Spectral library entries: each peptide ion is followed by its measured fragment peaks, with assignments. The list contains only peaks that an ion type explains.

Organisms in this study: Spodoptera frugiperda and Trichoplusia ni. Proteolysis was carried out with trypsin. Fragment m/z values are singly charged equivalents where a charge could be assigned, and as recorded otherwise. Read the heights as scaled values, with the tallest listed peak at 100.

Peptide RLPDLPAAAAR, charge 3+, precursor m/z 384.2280
141.1021 <4> (internal PA-CO)
169.0971 <6> (internal PA)
175.1189 <21> (y1)
214.1201 <4> (internal AAA)
270.1931 <3> (b2)
278.6642 <6> (y6++)
388.2317 <24> (y4)
459.2711 <27> (y5)
482.2723 <100> (b4)
556.3186 <25> (y6)
595.3577 <21> (b5)
Probability: 99%

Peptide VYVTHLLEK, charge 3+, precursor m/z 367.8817
110.0715 <12> (H immonium)
129.1023 <19> (y1-H2O)
130.0863 <17> (y1-NH3)
136.0756 <100> (Y immonium)
147.1127 <21> (y1)
173.1299 <6> (internal VT-CO)
199.1803 <3> (internal LL-CO)
201.1233 <3> (internal VT)
221.1030 <2> (internal TH-H2O)
223.1553 <4> (internal HL-CO)
227.1751 <3> (internal LL)
235.1439 <44> (a2)
239.1135 <17> (internal TH)
251.1500 <9> (internal HL)
258.1417 <12> (y2-H2O)
263.1383 <7> (b2)
276.1566 <5> (y2)
334.1865 <2> (internal THL-H2O)
338.1819 <7> (internal VTH)
352.1973 <21> (internal THL)
364.2336 <2> (internal HLL)
389.2390 <9> (y3)
451.2668 <4> (internal VTHL)
465.2820 <7> (internal THLL)
493.2777 <4> (internal HLLE)
501.2458 <2> (internal YVTH)
502.3234 <13> (y4)
639.3835 <19> (y5)
740.4287 <26> (y6)
839.4976 <6> (y7)
Probability: 99%